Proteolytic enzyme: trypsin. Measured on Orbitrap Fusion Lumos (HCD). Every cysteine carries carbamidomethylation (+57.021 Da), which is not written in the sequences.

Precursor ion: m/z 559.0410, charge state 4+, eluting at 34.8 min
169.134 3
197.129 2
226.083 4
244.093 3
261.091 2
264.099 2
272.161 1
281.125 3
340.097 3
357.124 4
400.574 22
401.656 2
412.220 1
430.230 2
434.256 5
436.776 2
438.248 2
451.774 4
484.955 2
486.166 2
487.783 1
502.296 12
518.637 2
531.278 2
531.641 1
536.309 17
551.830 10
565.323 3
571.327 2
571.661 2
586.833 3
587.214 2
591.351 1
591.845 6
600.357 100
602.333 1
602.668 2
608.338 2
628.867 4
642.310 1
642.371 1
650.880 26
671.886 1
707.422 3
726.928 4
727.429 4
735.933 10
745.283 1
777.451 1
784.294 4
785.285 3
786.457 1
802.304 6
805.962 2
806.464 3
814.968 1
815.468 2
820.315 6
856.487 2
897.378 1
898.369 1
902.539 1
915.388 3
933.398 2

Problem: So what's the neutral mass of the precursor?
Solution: 2232.135 Da, which is the difference m/z − 1.00728 multiplied by 4.

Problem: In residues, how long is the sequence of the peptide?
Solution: 20 residues in total.

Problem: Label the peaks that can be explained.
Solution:
436.776	y7(2+)
502.296	y8(2+) +M
551.830	y9(2+) +V
600.357	y10(2+) +P
400.574	y10(3+)
650.880	y11(2+) +T
434.256	y11(3+)
707.422	y12(2+) +L
735.933	y13(2+) +G
786.457	y14(2+) +T
814.968	y15(2+) +G
244.093	b2 +EN
820.315	b8
933.398	b9 +L
591.351	y10-H2O(2+)
591.845	y10-NH3(2+)
642.371	y11-NH3(2+)
726.928	y13-H2O(2+)
777.451	y14-H2O(2+)
805.962	y15-H2O(2+)
856.487	y16-H2O(2+)
226.083	b2-H2O
357.124	b3-H2O
486.166	b4-H2O
587.214	b5-H2O
745.283	b7-H2O
802.304	b8-H2O
915.388	b9-H2O
169.134	int(PV-CO)
197.129	int(PV)
261.091	int(ME)
272.161	int(TGL)
727.429	y13-H2O(2+) 13C
806.464	y15-H2O(2+) 13C
815.468	y15(2+) 13C

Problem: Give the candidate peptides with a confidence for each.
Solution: ENMETGTGLTPVMTQALRRK (prob. 99%)

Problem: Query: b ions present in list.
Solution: b2, b8 and b9.

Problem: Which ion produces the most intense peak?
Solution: The signal at m/z 600.357 is annotated y10(2+): the last 10 residues (PVMTQALRRK), charge 2+.